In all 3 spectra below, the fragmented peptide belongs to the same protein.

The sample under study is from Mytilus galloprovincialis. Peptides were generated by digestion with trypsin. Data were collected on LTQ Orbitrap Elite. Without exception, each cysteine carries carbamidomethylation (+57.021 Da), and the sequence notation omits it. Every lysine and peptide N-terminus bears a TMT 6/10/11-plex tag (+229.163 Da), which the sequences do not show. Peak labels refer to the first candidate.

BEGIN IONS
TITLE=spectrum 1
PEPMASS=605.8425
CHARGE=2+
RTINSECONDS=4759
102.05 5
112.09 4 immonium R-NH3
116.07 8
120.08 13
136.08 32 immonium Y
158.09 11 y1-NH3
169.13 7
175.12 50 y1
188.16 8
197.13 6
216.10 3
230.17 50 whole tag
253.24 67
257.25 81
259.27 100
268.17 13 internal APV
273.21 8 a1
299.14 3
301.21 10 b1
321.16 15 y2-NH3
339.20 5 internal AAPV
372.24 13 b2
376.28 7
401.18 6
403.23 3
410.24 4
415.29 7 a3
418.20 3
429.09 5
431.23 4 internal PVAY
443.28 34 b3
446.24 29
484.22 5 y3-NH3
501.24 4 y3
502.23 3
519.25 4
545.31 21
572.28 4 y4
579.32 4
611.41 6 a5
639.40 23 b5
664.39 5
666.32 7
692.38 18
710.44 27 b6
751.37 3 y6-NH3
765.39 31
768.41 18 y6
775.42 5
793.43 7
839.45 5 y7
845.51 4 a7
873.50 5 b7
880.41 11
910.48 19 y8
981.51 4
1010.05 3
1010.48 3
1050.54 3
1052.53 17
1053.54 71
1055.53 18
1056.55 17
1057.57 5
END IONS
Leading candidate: AAAPVAYYR - 99%

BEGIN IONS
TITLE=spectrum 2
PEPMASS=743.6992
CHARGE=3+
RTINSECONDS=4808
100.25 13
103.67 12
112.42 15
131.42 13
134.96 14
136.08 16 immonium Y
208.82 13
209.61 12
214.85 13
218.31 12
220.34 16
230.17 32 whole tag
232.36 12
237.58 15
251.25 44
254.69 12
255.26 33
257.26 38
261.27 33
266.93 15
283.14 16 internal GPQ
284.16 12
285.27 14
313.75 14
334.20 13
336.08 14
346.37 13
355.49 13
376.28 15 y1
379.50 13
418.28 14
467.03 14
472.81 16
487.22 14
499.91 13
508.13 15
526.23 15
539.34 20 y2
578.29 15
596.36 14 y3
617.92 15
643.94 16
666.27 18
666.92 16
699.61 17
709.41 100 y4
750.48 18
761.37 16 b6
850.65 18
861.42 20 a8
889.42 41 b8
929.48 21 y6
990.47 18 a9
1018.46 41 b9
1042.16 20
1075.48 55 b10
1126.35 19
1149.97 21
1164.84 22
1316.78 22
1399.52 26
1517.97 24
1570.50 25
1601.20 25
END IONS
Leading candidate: GDQGSSGAEGPQGYP(+15.99)GYK - 90%

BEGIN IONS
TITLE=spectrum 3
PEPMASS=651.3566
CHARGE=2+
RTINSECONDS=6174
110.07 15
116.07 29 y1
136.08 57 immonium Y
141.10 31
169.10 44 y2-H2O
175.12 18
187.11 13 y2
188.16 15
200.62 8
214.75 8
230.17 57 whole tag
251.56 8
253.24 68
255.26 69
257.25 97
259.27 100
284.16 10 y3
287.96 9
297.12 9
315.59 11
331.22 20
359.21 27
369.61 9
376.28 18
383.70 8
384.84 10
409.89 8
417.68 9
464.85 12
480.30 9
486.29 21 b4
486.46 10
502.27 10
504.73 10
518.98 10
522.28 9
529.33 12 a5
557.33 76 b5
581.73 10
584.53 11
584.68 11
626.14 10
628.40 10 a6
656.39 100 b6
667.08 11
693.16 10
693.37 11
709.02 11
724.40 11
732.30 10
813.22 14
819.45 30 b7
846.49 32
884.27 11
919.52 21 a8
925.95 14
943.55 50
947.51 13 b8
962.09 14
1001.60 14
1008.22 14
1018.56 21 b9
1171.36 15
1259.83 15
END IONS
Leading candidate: GAAGAVYQAPAP - 99%

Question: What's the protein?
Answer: Collagen, type IV, alpha (MGAL_10B056450, A0A8B6EZ83).

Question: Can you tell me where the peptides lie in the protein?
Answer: AAAPVAYYR (72-80), GDQGSSGAEGPQGYPGYK (96-113), GAAGAVYQAPAP (264-275).

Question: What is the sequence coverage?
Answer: Of 292 residues, they cover 39 (13%).